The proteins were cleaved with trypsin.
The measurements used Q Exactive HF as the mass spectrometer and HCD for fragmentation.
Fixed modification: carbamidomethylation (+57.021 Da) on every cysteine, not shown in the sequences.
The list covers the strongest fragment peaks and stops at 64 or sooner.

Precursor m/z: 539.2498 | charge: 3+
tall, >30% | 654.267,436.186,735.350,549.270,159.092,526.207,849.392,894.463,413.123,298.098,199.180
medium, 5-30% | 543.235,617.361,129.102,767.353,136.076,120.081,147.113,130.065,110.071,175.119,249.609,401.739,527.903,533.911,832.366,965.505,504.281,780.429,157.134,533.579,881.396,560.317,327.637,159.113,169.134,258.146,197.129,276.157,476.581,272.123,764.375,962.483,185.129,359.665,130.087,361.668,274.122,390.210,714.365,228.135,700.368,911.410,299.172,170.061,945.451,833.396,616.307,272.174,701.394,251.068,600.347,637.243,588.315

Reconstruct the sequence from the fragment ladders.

Taking the precursor at m/z 539.2498 with its charge of 3+, we get a neutral mass of 1614.728 Da.

y series, read from the C-terminus, beginning at water plus a proton (19.018):
y1 147.113: +128.095 = K
y2 276.157: +129.044 = E
y3 436.186: +160.029 = C(+57.02)
y4 549.270: +113.084 = L/I
y5 735.350: +186.080 = W
y6 849.392: +114.042 = N
y7 962.483: +113.091 = L/I
The last y ion falls 653.25 short of MH+, which corresponds to residues left unassigned

With a proton (1.007) as the starting point, the b ladder from the N-terminus reads:
b2 298.098: +297.091 = maybe C(+57.02) + H; order not shown
b3 413.123: +115.025 = D
b4 526.207: +113.084 = L/I
b5 654.267: +128.060 = Q
b6 767.353: +113.086 = L/I
b7 881.396: +114.043 = N

That gives <297.091>DLQLNWLCEK; these steps do not settle the rest. L is written for L/I.

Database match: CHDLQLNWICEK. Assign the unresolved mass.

- C(cam)H: calculated 297.090, observed 297.091
Total: 1614.728 Da calculated, 1614.728 Da from the precursor.

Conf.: 0.99
Matched peaks:
mz,ion
110.071,imm H
129.102,y1-H2O+
130.087,y1-NH3+
147.113,y1+
159.092,imm W
228.135,internal LN
258.146,y2-H2O+
274.122,internal IC
276.157,y2+
298.098,b2+
327.637,b5++
359.665,y5-NH3++
413.123,b3+
436.186,y3+
526.207,b4+
533.579,parent-NH3+++
533.911,parent-NH3+++ isotope
549.270,y4+
637.243,b5-NH3+
654.267,b5+
735.350,y5+
767.353,b6+
832.366,y6-NH3+
849.392,y6+
881.396,b7+
945.451,y7-NH3+
962.483,y7+